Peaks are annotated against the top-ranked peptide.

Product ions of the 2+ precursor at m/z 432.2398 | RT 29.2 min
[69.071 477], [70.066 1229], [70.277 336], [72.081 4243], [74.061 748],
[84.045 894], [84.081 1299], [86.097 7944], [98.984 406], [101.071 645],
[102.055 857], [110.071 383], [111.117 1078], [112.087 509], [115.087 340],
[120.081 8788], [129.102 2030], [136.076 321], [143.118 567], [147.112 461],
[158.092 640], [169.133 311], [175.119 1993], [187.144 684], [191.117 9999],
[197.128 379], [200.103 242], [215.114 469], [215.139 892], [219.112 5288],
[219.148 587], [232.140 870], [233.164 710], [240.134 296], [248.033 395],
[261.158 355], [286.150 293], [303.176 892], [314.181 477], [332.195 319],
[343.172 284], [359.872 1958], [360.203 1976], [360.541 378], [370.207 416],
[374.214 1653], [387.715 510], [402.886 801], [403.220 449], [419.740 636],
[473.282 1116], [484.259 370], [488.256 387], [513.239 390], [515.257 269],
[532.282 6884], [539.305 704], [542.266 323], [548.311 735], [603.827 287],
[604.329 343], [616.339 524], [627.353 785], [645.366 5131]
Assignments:
175.119,y1 +R
232.140,y2 +G
532.282,y5 +TAQ
645.366,y6 +L
219.112,b2 +AF
332.195,b3 +L
158.092,y1-NH3
215.114,y2-NH3
343.172,y3-NH3
515.257,y5-NH3
627.353,y6-H2O
387.715,y7-H2O++
191.117,a2
187.144,internal LT-CO
197.128,internal LT-H2O
200.103,internal AQ
215.139,internal LT
233.164,internal FL-CO
261.158,internal FL
74.061,immonium T
84.045,immonium Q-NH3
86.097,immonium L/I
101.071,immonium Q
112.087,immonium R-NH3
120.081,immonium F
Potential peptides:
#1 AFLTAQGR, probability 99%
Modifications: none
Chemical formula: C38H62N12O11
Calculated monoisotopic mass: 862.4661 Da
Precursor mass error: -1.2 ppm
Explained intensity: 65%
Cleavages seen: 4 of 7
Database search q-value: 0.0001

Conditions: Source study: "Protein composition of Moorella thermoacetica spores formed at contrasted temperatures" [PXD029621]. Origin (species): Moorella thermoacetica ATCC 39073. The sample: strain: ATCC 39073; material: spores; treatment: sporulation at 55 °C; medium: meat liver agar; extract: total spore protein extract. Proteins were proteolysed with trypsin. Which instrument and fragmentation? Exactive Plus and HCD.